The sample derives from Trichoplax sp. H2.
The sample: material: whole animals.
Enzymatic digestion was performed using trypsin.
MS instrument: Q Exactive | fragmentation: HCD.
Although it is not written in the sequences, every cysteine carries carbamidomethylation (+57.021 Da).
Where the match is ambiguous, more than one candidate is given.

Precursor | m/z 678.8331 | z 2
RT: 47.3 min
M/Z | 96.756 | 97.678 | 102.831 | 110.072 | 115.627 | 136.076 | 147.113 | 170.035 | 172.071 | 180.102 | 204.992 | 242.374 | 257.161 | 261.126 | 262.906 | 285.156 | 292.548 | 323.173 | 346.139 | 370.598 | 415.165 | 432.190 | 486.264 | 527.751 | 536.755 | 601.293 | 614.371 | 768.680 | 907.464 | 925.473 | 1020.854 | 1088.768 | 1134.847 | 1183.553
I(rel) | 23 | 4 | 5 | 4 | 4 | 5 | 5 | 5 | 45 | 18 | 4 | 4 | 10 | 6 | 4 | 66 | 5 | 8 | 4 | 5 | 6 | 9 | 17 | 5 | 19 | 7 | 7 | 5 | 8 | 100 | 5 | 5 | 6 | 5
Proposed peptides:
#1 GNIM[Oxidation]PQVDHTTK (0.99)
Modified residues: oxidation on M4
Molecular formula: C56H93N17O20S
Matched intensity: 70%
Bonds covered: 6 of 11
Protein: MAM domain-containing protein (TRIADDRAFT_64188, B3S5U0)
Observed mass: 1355.652 Da
Order not shown by the fragments: G1-N2, P5-V7, H9-T11
Matched peaks: y8 = 925.473, b3 = 285.156, b2 = 172.071, y9^2 = 536.755, y4 = 486.264, a3 = 257.161, b4 = 432.190, y8-H2O = 907.464, y5 = 601.293, b4-NH3 = 415.165, internal IM[Oxidation] = 261.126, y1 = 147.113, y9-H2O^2 = 527.751, imm. H = 110.072